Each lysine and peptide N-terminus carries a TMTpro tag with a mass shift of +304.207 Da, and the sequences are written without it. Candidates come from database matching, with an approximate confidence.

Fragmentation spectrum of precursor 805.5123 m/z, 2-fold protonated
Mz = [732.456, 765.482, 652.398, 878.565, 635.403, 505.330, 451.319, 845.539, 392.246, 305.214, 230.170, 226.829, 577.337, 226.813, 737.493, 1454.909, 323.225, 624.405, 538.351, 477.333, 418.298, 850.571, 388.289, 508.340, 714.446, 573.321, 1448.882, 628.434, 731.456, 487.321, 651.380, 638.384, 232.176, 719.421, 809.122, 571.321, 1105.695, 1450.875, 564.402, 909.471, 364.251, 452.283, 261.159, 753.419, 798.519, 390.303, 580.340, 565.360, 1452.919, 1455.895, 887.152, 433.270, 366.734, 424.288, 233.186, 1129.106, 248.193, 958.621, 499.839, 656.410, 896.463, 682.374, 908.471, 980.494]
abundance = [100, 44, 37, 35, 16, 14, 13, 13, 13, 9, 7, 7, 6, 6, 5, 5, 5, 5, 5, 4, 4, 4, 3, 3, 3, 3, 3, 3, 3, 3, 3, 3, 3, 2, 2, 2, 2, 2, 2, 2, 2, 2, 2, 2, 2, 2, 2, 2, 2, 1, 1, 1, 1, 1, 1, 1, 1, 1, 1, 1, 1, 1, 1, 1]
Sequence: SIFILPPSK
Assignment confidence: firm, 99%
Chemical formula: C65[13C]14H130N12[15N]4O18 | Matched intensity: 74% | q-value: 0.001 | Measured neutral mass: 1609.010 Da | Residues the ladder does not order: none
Peaks accounted for:
261.159 → IF internal
305.214 → cleaved tag
364.251 → a1
366.734 → y4^2
392.246 → b1
451.319 → y1
477.333 → a2
487.321 → b2-H2O
505.330 → b2
538.351 → y2
624.405 → a3
635.403 → y3
652.398 → b3
714.446 → y4-H2O
732.456 → y4
765.482 → b4
845.539 → y5
850.571 → a5
878.565 → b5
958.621 → y6
1105.695 → y7

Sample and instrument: Peptides were produced with trypsin as the protease. Acquisition was done on Orbitrap Fusion Lumos.